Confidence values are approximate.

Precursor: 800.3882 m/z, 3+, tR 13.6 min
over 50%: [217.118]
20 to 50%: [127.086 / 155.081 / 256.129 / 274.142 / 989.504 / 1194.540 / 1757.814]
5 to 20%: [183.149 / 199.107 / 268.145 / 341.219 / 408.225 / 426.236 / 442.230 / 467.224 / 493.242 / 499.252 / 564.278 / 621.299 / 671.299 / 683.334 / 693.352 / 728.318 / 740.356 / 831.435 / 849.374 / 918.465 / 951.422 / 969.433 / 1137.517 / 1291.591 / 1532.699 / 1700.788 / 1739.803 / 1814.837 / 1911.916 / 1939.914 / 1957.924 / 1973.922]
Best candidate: no confident match
Neutral mass: 2398.143 Da

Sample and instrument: Protease: trypsin.